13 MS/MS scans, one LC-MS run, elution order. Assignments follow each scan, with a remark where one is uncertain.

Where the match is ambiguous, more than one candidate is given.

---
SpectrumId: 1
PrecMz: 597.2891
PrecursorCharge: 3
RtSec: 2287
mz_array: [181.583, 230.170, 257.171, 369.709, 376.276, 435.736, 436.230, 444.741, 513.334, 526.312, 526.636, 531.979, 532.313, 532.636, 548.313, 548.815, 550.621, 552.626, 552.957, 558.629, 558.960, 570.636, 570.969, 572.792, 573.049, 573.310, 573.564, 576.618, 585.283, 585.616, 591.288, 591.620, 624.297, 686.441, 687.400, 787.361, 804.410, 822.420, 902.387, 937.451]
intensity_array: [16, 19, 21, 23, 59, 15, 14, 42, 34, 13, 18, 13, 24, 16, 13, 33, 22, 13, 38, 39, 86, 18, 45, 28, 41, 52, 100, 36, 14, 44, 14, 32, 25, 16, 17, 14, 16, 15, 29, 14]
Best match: (+229.16)-S(+79.97)NIYN(+0.98)NSSSHK(+229.16)
Match confidence: weak
Other possibilities: none found
Fragment annotation: 376.276 is y1, 513.334 is y2, 257.171 is y2++, 687.400 is y4, 444.741 is y6++, 624.297 is b3, 787.361 is b4, 902.387 is b5, 435.736 is y6-H2O++, 436.230 is y6-NH3++, 804.410 is b5-H3PO4, 591.288 is prec-H2O+++, 591.620 is prec-NH3+++, 230.170 is whole tag

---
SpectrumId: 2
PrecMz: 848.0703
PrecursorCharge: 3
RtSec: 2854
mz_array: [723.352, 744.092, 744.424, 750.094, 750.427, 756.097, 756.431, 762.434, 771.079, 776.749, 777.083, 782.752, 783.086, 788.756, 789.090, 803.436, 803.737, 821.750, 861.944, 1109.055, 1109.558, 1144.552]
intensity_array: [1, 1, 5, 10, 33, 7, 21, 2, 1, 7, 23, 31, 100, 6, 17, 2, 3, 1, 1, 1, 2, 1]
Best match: (+229.16)-NYSESK(+229.16)K(+229.16)S(+79.97)S(+79.97)QTIS(+79.97)R
Match confidence: very weak
Other possibilities: (+229.16)-NYSES(+79.97)K(+229.16)K(+229.16)S(+79.97)S(+79.97)QTISR - very weak; (+229.16)-NYSES(+79.97)K(+229.16)K(+229.16)SS(+79.97)QTIS(+79.97)R - very weak; (+229.16)-NYSES(+79.97)K(+229.16)K(+229.16)S(+79.97)SQTIS(+79.97)R - very weak
Fragment annotation for the leading candidate: 723.352 is b4

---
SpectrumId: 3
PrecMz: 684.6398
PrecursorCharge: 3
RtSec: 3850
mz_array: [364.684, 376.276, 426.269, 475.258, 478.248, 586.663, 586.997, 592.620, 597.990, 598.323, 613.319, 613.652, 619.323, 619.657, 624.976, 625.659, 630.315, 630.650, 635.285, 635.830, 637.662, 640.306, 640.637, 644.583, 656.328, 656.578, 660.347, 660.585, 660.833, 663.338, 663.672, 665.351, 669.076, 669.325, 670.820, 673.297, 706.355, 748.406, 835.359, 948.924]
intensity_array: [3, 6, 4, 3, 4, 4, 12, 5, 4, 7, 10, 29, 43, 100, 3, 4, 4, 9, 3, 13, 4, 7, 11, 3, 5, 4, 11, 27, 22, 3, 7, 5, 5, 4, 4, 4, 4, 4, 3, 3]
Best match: (+229.16)-TLS(+79.97)RS(+79.97)LSNNS(+79.97)M(+15.99)K(+229.16)
Match confidence: very weak
Other possibilities: (+229.16)-TLS(+79.97)RS(+79.97)LS(+79.97)NNSM(+15.99)K(+229.16) - very weak; (+229.16)-T(+79.97)LSRS(+79.97)LSNNS(+79.97)M(+15.99)K(+229.16) - very weak; (+229.16)-T(+79.97)LSRS(+79.97)LS(+79.97)NNSM(+15.99)K(+229.16) - very weak
Fragment annotation for the leading candidate: 376.276 is y1, 475.258 is b6-H3PO4++, 673.297 is b9-NH3++

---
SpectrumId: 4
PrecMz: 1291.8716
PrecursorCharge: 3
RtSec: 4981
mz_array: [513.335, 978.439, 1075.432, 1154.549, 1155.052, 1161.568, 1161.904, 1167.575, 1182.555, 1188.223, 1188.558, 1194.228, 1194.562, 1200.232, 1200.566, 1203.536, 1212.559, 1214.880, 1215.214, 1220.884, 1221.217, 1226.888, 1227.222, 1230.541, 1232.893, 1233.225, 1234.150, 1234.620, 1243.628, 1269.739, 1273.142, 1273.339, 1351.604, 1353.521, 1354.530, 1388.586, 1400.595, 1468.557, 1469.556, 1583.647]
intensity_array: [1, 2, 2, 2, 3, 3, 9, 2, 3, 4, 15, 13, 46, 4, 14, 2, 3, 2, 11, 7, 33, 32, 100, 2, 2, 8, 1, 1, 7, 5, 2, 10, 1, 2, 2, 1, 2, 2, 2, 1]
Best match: (+229.16)-SY(+79.97)QGSQDYDDK(+229.16)ES(+79.97)VNS(+79.97)SSQQYS(+79.97)VHK(+229.16)
Match confidence: very weak
Other possibilities: (+229.16)-SYQGS(+79.97)QDYDDK(+229.16)ES(+79.97)VNS(+79.97)SSQQYS(+79.97)VHK(+229.16) - very weak; (+229.16)-S(+79.97)YQGSQDYDDK(+229.16)ES(+79.97)VNSSS(+79.97)QQYS(+79.97)VHK(+229.16) - very weak; (+229.16)-S(+79.97)YQGSQDYDDK(+229.16)ES(+79.97)VNS(+79.97)SSQQYS(+79.97)VHK(+229.16) - very weak
Fragment annotation for the leading candidate: 513.335 is y2, 1203.536 is y15++, 1075.432 is b7, 1353.521 is b9, 1468.557 is b10, 1154.549 is y15-H3PO4++, 1155.052 is y15-H3PO4++ isotope, 1354.530 is b9 isotope, 1469.556 is b10 isotope

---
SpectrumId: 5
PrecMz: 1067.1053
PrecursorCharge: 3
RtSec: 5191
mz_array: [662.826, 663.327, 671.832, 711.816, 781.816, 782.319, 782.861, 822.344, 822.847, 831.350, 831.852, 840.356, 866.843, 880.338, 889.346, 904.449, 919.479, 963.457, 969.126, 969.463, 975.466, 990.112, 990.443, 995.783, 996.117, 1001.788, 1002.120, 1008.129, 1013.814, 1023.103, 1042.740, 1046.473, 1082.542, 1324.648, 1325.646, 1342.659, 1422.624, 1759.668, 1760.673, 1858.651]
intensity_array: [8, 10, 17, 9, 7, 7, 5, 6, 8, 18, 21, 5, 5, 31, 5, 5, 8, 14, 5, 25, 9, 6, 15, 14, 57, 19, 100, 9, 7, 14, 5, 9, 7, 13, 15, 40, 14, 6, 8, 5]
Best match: (+229.16)-NFHEFS(+79.97)S(+79.97)HDS(+79.97)TVPYYSNNNNK(+229.16)
Match confidence: very weak
Other possibilities: (+229.16)-NFHEFS(+79.97)SHDS(+79.97)T(+79.97)VPYYSNNNNK(+229.16) - very weak; (+229.16)-NFHEFSS(+79.97)HDS(+79.97)T(+79.97)VPYYSNNNNK(+229.16) - very weak; (+229.16)-NFHEFS(+79.97)S(+79.97)HDST(+79.97)VPYYSNNNNK(+229.16) - very weak
Fragment annotation for the leading candidate: 919.479 is y6, 1082.542 is y7, 1342.659 is y9, 671.832 is y9++, 904.449 is b5, 1324.648 is y9-H2O, 662.826 is y9-H2O++, 1759.668 is b12-H3PO4, 880.338 is b12-H3PO4++, 663.327 is y9-H2O++ isotope, 1325.646 is y9-H2O isotope, 1760.673 is b12-H3PO4 isotope

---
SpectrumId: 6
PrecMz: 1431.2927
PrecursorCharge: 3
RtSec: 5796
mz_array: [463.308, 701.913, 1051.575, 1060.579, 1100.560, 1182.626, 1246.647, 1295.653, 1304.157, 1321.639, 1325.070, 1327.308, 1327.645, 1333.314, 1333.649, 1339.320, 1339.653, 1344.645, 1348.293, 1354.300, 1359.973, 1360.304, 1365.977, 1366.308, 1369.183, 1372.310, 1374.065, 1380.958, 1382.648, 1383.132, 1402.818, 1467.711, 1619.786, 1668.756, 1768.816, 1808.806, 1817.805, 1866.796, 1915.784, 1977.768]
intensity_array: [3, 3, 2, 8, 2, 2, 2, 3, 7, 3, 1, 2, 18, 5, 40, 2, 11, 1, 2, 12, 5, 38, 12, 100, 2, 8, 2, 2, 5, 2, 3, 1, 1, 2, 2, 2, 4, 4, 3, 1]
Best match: (+229.16)-SRQGTQASK(+229.16)PFLSSADNEEDEES(+79.97)SFS(+79.97)S(+79.97)NDSK(+229.16)
Match confidence: very weak
Other possibilities: (+229.16)-SRQGTQASK(+229.16)PFLSSADNEEDEES(+79.97)S(+79.97)FSS(+79.97)NDSK(+229.16) - very weak; (+229.16)-SRQGTQASK(+229.16)PFLSSADNEEDEES(+79.97)S(+79.97)FS(+79.97)SNDSK(+229.16) - very weak
Fragment annotation for the leading candidate: 463.308 is y2, 1402.818 is b9, 701.913 is b9++, 1060.579 is b16++, 1246.647 is b19++, 1304.157 is b20++, 1051.575 is b16-H2O++, 1295.653 is b20-NH3++, 1467.711 is b23-H3PO4++

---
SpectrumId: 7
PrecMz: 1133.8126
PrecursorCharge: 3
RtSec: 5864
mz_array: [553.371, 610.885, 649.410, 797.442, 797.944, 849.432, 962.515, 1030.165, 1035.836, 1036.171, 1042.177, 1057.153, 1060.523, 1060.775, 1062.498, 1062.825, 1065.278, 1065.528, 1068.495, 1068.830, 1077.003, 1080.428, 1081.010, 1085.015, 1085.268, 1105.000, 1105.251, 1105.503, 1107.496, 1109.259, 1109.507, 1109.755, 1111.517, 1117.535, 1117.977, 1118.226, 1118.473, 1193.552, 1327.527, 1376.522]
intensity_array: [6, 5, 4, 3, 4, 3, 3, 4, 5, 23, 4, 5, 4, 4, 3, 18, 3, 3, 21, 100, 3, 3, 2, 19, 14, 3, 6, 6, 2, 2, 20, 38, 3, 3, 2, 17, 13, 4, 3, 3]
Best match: (+229.16)-YNNS(+79.97)EYS(+79.97)YNS(+79.97)DEEDDK(+229.16)VSVSK(+229.16)
Match confidence: weak
Other possibilities: (+229.16)-Y(+79.97)NNSEYS(+79.97)YNS(+79.97)DEEDDK(+229.16)VSVSK(+229.16) - very weak; (+229.16)-YNNSEY(+79.97)S(+79.97)YNS(+79.97)DEEDDK(+229.16)VSVSK(+229.16) - very weak; (+229.16)-YNNS(+79.97)EYS(+79.97)Y(+79.97)NSDEEDDK(+229.16)VSVSK(+229.16) - very weak
Fragment annotation for the leading candidate: 649.410 is y4, 553.371 is y6++, 610.885 is y7++, 797.442 is y10++, 1077.003 is y14++, 1080.428 is b6, 1068.495 is y14-NH3++, 1111.517 is y15-H3PO4++, 797.944 is y10++ isotope

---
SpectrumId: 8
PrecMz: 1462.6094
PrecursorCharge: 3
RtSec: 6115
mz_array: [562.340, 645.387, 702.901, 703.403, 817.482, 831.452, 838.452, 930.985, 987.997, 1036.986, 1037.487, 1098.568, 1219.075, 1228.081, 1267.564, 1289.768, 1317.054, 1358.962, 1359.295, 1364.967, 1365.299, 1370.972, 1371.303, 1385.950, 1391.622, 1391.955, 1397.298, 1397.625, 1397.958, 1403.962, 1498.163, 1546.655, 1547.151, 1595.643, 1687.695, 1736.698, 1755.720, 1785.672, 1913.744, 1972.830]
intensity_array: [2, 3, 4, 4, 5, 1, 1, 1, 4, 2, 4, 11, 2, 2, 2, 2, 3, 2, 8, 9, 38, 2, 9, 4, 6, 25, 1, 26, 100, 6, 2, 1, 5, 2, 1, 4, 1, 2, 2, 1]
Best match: (+229.16)-DK(+229.16)DK(+229.16)DDEQS(+79.97)EDS(+79.97)NYDEC(+57.02)EAS(+79.97)PYFEGEK(+229.16)
Match confidence: moderate
Other possibilities: (+229.16)-DK(+229.16)DK(+229.16)DDEQS(+79.97)EDSNY(+79.97)DEC(+57.02)EAS(+79.97)PYFEGEK(+229.16) - very weak
Fragment annotation for the leading candidate: 562.340 is y3, 838.452 is y5, 1098.568 is y7, 817.482 is b3, 1289.768 is b5, 645.387 is b5++, 702.901 is b6++, 831.452 is b8++, 1036.986 is b11++, 1736.698 is y12-H2O, 987.997 is b11-H3PO4++, 1267.564 is b15-H3PO4++, 1595.643 is b20-H3PO4++, 703.403 is b6++ isotope, 1037.487 is b11++ isotope

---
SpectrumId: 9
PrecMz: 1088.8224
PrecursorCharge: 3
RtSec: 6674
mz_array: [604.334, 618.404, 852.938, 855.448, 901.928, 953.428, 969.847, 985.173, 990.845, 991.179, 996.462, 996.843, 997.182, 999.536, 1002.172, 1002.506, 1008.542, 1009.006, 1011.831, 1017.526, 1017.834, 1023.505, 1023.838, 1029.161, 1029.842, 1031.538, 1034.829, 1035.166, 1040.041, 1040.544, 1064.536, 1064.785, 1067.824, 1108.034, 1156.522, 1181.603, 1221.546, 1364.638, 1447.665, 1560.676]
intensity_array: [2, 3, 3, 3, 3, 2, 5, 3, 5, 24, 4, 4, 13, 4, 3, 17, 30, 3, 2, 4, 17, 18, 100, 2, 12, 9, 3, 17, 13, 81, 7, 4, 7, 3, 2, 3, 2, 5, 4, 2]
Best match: (+229.16)-M(+15.99)NIPNFESADT(+79.97)LK(+229.16)T(+79.97)DES(+79.97)FHVVR
Match confidence: weak
Other possibilities: none found
Fragment annotation: 953.428 is y7, 604.334 is b3, 1364.638 is b10, 1156.522 is b15++, 855.448 is y7-H3PO4, 901.928 is y12-H3PO4++, 1447.665 is b11-H3PO4

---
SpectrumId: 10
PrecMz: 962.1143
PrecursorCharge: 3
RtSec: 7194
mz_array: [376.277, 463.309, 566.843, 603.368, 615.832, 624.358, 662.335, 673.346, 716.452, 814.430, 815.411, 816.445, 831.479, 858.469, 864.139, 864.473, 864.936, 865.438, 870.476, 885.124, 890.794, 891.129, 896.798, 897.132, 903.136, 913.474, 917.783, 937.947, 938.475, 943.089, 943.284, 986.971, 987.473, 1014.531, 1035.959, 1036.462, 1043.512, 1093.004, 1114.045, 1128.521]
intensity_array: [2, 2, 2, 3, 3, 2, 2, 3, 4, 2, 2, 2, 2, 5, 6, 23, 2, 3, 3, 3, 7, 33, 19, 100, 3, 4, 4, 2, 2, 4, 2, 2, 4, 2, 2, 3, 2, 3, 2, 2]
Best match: (+229.16)-DTFS(+79.97)LK(+229.16)DTNS(+79.97)VEDIAS(+79.97)SK(+229.16)
Match confidence: very weak
Other possibilities: (+229.16)-DTFS(+79.97)LK(+229.16)DT(+79.97)NSVEDIAS(+79.97)SK(+229.16) - very weak; (+229.16)-DT(+79.97)FSLK(+229.16)DTNS(+79.97)VEDIAS(+79.97)SK(+229.16) - very weak; (+229.16)-DT(+79.97)FSLK(+229.16)DT(+79.97)NSVEDIAS(+79.97)SK(+229.16) - very weak
Fragment annotation for the leading candidate: 376.277 is y1, 463.309 is y2, 814.430 is y5, 615.832 is b6++, 673.346 is b7++, 1035.959 is b13++, 603.368 is y4-H3PO4, 716.452 is y5-H3PO4, 831.479 is y6-H3PO4, 662.335 is b4-H3PO4, 566.843 is b6-H3PO4++, 624.358 is b7-H3PO4++, 864.936 is b11-H3PO4++, 986.971 is b13-H3PO4++, 1043.512 is b14-H3PO4++, 865.438 is b11-H3PO4++ isotope, 987.473 is b13-H3PO4++ isotope, 1036.462 is b13++ isotope

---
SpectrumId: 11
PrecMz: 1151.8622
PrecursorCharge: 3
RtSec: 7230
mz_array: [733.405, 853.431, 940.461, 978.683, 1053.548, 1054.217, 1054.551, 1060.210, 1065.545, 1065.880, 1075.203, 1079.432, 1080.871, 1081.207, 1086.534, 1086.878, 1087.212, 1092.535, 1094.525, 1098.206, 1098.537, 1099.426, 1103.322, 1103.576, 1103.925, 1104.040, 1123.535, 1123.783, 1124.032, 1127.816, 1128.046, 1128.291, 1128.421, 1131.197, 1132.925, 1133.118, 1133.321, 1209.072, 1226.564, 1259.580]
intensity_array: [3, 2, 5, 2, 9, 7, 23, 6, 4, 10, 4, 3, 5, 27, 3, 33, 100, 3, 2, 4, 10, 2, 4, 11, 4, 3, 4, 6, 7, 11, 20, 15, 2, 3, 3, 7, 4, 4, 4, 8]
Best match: (+229.16)-NLS(+79.97)QEENK(+229.16)NS(+79.97)NMS(+79.97)LLLSSM(+15.99)ENK(+229.16)
Match confidence: weak
Other possibilities: none found
Fragment annotation: 853.431 is y5, 940.461 is y6, 1053.548 is y7, 1079.432 is b13-NH3++

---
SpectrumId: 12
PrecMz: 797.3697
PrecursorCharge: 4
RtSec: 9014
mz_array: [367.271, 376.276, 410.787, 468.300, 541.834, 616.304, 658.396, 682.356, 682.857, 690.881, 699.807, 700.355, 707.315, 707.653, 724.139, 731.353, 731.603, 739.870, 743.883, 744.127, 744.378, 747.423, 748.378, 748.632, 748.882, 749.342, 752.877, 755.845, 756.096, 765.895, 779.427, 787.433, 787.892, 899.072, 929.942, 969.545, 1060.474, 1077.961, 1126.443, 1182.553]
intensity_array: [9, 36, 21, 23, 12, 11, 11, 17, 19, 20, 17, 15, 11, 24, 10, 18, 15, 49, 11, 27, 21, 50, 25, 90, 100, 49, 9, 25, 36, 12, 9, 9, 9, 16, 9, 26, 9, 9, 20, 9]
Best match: (+229.16)-DSLLES(+79.97)IDM(+15.99)S(+79.97)VLDS(+79.97)NFDSK(+229.16)K(+229.16)
Match confidence: weak
Other possibilities: (+229.16)-DSILES(+79.97)IDM(+15.99)S(+79.97)VLDS(+79.97)NFDSK(+229.16)K(+229.16) - weak
Fragment annotation for the leading candidate: 376.276 is y1, 367.271 is y2++, 410.787 is y3++, 468.300 is y4++, 541.834 is y5++, 682.356 is y7++, 739.870 is y8++, 1060.474 is y13++, 707.315 is y13+++, 658.396 is b4, 787.433 is b5, 1182.553 is b8, 690.881 is y8-H3PO4++, 731.353 is y8-NH3++, 747.423 is y9-H3PO4++, 787.892 is y9-NH3++, 969.545 is b7-H3PO4, 682.857 is y7++ isotope, 707.653 is y13+++ isotope

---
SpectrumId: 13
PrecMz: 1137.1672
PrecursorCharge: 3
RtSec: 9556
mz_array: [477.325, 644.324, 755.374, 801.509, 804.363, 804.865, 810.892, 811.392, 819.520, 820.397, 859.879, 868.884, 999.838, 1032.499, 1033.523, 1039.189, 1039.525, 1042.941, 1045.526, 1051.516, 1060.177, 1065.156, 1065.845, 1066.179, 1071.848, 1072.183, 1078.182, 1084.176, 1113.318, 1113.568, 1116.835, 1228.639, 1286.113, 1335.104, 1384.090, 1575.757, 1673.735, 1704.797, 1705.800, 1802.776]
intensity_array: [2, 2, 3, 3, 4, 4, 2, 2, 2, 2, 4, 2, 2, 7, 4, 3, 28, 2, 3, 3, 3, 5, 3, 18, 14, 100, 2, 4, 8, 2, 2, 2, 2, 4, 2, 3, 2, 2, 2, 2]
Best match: (+229.16)-LLYSIS(+79.97)LES(+79.97)YDEPEHNEELDS(+79.97)K(+229.16)T
Match confidence: moderate
Other possibilities: (+229.16)-LLYSIS(+79.97)LESY(+79.97)DEPEHNEELDS(+79.97)K(+229.16)T - very weak
Fragment annotation for the leading candidate: 477.325 is y2, 644.324 is y3, 804.363 is y11++, 868.884 is y12++, 819.520 is b5, 1228.639 is b8, 1673.735 is b11, 1802.776 is b12, 755.374 is y11-H3PO4++, 859.879 is y12-H2O++, 801.509 is b5-H2O, 1575.757 is b11-H3PO4, 1704.797 is b12-H3PO4, 804.865 is y11++ isotope, 1705.800 is b12-H3PO4 isotope

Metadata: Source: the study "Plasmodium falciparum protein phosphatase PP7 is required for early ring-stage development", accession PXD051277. The analysed material came from Plasmodium falciparum 3D7. Recorded for this sample: strain: 3D7 DiCre PP7-HA:loxP; material: schizonts (saponin-lysed parasite pellet); medium: RPMI 1640 with Albumax II in human erythrocytes; extract: SMOAC phosphopeptide enrichment, basic reversed-phase fractionation; tmt channels: vehicle (DMSO) vs rapamycin-induced PP7 disruption, 5 each; fraction: fraction 4. The enzyme used for digestion was trypsin. How were the spectra acquired? On Orbitrap Eclipse, using CID.